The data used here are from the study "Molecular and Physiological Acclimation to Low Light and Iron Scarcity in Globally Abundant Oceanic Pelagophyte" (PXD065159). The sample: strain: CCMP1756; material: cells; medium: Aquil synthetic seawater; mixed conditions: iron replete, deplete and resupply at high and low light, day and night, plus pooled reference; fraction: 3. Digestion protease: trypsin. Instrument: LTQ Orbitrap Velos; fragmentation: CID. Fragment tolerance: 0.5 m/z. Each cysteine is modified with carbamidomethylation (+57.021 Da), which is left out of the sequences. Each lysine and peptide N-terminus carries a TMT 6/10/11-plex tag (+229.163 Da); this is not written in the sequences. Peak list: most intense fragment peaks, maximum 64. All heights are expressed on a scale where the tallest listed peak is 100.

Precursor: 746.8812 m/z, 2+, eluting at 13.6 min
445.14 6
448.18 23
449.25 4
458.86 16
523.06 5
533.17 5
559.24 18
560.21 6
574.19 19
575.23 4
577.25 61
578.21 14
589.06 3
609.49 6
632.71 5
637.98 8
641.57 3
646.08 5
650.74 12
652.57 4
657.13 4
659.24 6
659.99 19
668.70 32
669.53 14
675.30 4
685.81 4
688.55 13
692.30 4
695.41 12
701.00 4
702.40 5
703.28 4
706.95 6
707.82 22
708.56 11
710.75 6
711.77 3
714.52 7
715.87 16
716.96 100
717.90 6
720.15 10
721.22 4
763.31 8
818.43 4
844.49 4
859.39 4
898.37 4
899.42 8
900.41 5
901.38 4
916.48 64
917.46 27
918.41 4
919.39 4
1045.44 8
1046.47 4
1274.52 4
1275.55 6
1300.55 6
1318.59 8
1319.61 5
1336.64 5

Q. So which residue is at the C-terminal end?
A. Arginine (R).

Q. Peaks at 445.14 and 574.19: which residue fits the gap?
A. The spacing comes out at 129.05. That corresponds to glutamate (E), residue mass 129.04.

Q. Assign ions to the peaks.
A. y4 (448.18), y5 +E (577.25), y6 +D (692.30), y7 +A (763.31), y8 +R (919.39), b3 +SGA (445.14), b4 +E (574.19), b7 +RAD (916.48), b7^2 (458.86), b8 +E (1045.44), b11 +TAT (1318.59), b11^2 (659.99), y5-H2O (559.24), y6-NH3 (675.30), b7-H2O (898.37), b7-NH3 (899.42), b11-H2O (1300.55), a5 (702.40), y4 isotope (449.25), b4 isotope (575.23), y5 isotope (578.21), b7-NH3 isotope (900.41), b7 isotope (917.46), b8 isotope (1046.47), b11 isotope (1319.61)

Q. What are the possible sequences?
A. SGAERADETATR
Chance of being right: 99%

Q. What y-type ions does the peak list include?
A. y4, y5, y6, y7 and y8.